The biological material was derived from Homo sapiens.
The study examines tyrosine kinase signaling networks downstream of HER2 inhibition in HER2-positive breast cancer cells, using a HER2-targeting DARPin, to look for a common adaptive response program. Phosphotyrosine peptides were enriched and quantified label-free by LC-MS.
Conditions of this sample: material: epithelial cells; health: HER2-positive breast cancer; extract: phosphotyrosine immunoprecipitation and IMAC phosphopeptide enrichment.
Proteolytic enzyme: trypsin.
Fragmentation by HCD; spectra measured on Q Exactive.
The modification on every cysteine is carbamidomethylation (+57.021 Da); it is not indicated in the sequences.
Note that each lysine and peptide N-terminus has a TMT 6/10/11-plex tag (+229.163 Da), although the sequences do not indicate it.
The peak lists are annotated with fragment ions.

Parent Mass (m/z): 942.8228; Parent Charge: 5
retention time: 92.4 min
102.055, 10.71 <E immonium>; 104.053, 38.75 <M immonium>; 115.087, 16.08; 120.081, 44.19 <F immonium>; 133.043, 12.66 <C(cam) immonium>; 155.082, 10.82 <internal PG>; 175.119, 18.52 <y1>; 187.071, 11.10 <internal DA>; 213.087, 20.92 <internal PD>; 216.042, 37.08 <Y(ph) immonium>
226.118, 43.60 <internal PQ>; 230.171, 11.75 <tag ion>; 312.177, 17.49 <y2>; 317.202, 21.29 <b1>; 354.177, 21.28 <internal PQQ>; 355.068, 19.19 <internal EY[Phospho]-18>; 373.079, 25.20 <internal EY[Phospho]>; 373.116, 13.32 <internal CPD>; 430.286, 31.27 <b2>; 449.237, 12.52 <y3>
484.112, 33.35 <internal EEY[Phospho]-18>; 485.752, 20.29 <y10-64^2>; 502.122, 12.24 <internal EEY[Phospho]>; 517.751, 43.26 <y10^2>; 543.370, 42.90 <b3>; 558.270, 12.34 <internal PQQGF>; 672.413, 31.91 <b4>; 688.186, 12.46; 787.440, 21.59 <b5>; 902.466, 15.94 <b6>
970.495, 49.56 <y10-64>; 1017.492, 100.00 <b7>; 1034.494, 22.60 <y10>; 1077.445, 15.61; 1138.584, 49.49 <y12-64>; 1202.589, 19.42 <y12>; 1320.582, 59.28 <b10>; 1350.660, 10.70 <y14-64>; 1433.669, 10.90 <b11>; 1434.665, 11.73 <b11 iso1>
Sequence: SLLEDDDMGDLVDAEEY[Phospho]LVPQQGFFCPDPAPGAGGM[Oxidation]VHHR
Match confidence: strong, 85%
Other possibilities: other - very weak, 15%
PTMs: phosphorylation on Y17 and oxidation on M36
Calculated monoisotopic mass: 4709.0753 Da
Share of listed intensity explained: 96%
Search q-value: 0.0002
Source protein: Receptor tyrosine-protein kinase erbB-2 (ERBB2, P04626)
Position in protein: 1007-1046
Precursor neutral mass: 4709.078 Da
Order taken from the database: M8-D10, V12-D28, P29-A30, P31-V37